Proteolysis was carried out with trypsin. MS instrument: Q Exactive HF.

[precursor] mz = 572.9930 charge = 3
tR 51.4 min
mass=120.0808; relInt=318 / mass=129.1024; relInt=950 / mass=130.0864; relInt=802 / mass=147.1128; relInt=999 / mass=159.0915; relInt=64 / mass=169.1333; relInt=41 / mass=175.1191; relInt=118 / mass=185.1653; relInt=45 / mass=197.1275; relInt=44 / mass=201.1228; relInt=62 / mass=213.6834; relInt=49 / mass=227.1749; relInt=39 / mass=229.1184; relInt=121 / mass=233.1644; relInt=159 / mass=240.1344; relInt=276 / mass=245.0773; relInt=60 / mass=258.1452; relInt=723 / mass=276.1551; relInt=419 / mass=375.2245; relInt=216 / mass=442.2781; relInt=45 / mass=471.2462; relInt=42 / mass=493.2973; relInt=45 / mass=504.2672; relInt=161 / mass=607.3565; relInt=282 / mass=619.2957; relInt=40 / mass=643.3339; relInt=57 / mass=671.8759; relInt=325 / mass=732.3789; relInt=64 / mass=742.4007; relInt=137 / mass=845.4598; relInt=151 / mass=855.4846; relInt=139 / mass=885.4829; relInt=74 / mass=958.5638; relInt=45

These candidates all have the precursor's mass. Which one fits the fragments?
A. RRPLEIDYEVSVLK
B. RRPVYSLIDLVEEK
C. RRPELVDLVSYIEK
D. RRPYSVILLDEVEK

Option D, RRPYSVILLDEVEK.

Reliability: 99%
What each peak is: 129.1024 -> y_1-H2O, 130.0864 -> y_1-NH3, 147.1128 -> y_1, 201.1228 -> internal-LD-CO, 227.1749 -> internal-IL, 229.1184 -> internal-LD, 245.0773 -> internal-DE, 258.1452 -> y_2-H2O, 276.1551 -> y_2, 375.2245 -> y_3, 471.2462 -> internal-LLDE, 493.2973 -> b_8++, 504.2672 -> y_4, 607.3565 -> b_10++, 619.2957 -> y_5, 643.3339 -> b_5-NH3, 671.8759 -> b_11++, 732.3789 -> y_6, 742.4007 -> b_6-NH3, 845.4598 -> y_7, 855.4846 -> b_7-NH3